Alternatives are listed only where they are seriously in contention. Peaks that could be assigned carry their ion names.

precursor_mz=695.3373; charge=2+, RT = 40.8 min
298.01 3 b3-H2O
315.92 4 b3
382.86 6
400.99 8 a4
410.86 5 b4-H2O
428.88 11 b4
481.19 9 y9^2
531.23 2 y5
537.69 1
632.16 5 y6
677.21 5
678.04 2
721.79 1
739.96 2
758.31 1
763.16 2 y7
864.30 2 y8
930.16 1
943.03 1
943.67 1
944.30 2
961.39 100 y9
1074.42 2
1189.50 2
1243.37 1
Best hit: EADIPTMTANAQK (prob. 99%)
PTMs: none
Formula: C57H96N16O22S
Precursor mass error: -0.4 ppm
Share of listed intensity explained: 84%
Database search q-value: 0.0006
Observed mass: 1388.660 Da
Stretches of unproven order: E1-D3, A9-K13

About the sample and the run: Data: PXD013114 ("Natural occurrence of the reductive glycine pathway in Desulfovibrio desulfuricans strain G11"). In terms of species, the sample is from Desulfovibrio falkowii. Sample conditions: strain: G11 (DSM 7057); material: cells; medium: heterotrophic (acetate/H2/CO2/sulphate); time: late exponential phase. Proteins were cut into peptides with trypsin. Setup: LTQ Orbitrap, CID. Expect fragment mass errors of up to 0.5 m/z.